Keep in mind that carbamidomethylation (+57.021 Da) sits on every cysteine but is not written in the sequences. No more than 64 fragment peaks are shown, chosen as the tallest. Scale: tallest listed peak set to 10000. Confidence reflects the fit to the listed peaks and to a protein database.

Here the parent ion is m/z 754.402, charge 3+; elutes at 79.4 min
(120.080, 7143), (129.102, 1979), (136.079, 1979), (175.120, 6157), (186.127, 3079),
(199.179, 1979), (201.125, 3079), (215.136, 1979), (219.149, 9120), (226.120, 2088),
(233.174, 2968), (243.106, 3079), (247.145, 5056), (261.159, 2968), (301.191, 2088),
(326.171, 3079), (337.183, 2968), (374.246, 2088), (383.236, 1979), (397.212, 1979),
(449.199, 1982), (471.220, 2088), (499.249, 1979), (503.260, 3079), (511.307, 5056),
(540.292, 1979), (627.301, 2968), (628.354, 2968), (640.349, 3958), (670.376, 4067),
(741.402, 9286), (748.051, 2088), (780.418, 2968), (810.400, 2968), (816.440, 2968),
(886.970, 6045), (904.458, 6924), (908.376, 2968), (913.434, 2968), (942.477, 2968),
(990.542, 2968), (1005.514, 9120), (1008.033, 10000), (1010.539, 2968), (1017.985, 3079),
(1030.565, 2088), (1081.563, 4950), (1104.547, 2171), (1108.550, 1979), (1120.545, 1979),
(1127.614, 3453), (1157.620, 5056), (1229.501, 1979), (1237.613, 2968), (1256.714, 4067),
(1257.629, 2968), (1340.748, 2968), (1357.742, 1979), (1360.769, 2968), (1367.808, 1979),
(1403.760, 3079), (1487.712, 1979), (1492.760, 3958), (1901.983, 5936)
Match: VFLENVIRDAVTYTEHAKR
Chance of being right: 0.99
Alternative assignments: n/a
Elemental formula: C101H161N29O30
Calculated monoisotopic mass: 2260.1964 Da
Intensity explained: 53%
Backbone bonds with an ion: 13 of 18
Peak identities: y1 = 175.120, y3 = 374.246, y4 = 511.307, y5 = 640.349, y6 = 741.402, y7 = 904.458, y8 = 1005.514, y8++ = 503.260, y13++ = 780.418, y15++ = 886.970, y16 = 1901.983, y17++ = 1008.033, y18++ = 1081.563, b2 = 247.145, b10 = 1157.620, b11 = 1256.714, b12 = 1357.742, y16-H2O++ = 942.477, b12-H2O++ = 670.376, a2 = 219.149, int(FL) = 261.159, imm F = 120.080, imm Y = 136.079

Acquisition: The sample was obtained from Cyprinus carpio. Conditions of this sample: material: skin mucus; treatment: non-exposed control; group: non-exposed control. Peptides were generated by digestion with trypsin. Mass spectrometer used: TripleTOF 5600.